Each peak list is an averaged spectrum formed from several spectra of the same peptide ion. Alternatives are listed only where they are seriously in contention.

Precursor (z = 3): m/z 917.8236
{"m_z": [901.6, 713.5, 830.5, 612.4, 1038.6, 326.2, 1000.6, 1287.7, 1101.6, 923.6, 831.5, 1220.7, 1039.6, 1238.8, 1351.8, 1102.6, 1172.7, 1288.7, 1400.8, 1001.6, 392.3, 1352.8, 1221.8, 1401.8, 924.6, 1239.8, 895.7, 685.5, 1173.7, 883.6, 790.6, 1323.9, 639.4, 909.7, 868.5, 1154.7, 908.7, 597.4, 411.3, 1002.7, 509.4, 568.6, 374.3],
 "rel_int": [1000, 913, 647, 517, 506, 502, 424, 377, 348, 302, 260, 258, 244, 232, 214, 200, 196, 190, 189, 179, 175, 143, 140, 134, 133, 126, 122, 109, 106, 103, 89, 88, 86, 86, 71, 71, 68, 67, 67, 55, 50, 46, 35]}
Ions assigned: 392.3: y4, 612.4: y6, 830.5: y8, 901.6: y9, 1000.6: y10, 1101.6: y11, 1172.7: y12, 1287.7: y13, 1400.8: y14, 713.5: b6, 923.6: b8, 1038.6: b9, 1238.8: b11, 1351.8: b12, 790.6: b14++, 374.3: y4-H2O, 883.6: y9-H2O, 1154.7: y12-H2O, 1220.7: b11-H2O, 685.5: a6, 895.7: a8, 1323.9: a12, 831.5: y8 M+1, 924.6: b8 M+1, 1001.6: y10 M+1, 1039.6: b9 M+1, 1102.6: y11 M+1, 1173.7: y12 M+1, 1239.8: b11 M+1, 1288.7: y13 M+1, 1352.8: b12 M+1, 1401.8: y14 M+1
Putative peptide: LRDLSQPIDVTLLDATVAAFYGTGSK
Certainty: 0.99
Modified residues: none
Elemental formula: C123H199N31O40
Calculated mass: 2750.4491 Da
Matched intensity: 87%
Bonds covered: 13 of 25

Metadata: Sample: Zea mays. Dissociation method: HCD. Low-resolution MS/MS; allow 0.5 m/z on fragment masses.